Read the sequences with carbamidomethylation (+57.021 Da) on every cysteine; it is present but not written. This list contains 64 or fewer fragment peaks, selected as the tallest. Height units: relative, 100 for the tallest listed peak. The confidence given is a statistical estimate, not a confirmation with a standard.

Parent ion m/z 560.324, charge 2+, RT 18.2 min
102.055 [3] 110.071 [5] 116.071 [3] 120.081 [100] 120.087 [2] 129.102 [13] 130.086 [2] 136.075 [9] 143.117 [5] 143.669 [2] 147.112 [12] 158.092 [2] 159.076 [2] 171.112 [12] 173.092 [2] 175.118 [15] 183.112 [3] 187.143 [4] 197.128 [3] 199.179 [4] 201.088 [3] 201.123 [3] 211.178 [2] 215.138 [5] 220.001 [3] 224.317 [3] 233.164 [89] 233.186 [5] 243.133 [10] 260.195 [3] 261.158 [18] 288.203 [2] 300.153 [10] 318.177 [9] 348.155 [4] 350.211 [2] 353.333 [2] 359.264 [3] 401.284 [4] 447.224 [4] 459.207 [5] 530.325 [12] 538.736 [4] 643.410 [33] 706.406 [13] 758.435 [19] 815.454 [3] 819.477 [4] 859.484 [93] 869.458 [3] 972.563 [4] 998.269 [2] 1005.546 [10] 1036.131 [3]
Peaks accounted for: 175.118 y1 +R, 288.203 y2 +L, 401.284 y3 +I, 530.325 y4 +E, 643.410 y5 +L, 758.435 y6 +D, 859.484 y7 +T, 972.563 y8 +I, 261.158 b2 +FI, 158.092 y1-17, 233.164 a2, 187.143 internal IT-28, 197.128 internal IT-18, 215.138 internal IT, 243.133 internal LE, 459.207 internal TDLE, 102.055 imm E, 120.081 imm F
Suggested sequence: FITDLEILR
Confidence: 0.99
Theoretical neutral mass: 1118.6336 Da
Matched intensity: 71%
Backbone bonds with an ion: 8 of 8
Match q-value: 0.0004
From protein: Uncharacterized protein (DDB_G0288947, Q54I73)
Position in protein: 478-486

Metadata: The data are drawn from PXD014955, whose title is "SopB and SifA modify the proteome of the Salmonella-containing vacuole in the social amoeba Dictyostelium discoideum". Species listed for the study: Dictyostelium discoideum and Salmonella enterica subsp. enterica serovar Typhimurium str. 14028S. Vacuole-enriched fractions run on NuPAGE 4-12% gel, each lane cut into 10 slices, reduced, alkylated, in-gel trypsin digestion, C18 desalting; nano-LC (EASY-nLC 1000, 15 cm C18, 30 min gradient) on Q Exactive Plus, DDA top-10 HCD. Sample conditions: fraction: gel slice 3. Peptides were produced with trypsin as the protease. Fragmented by HCD.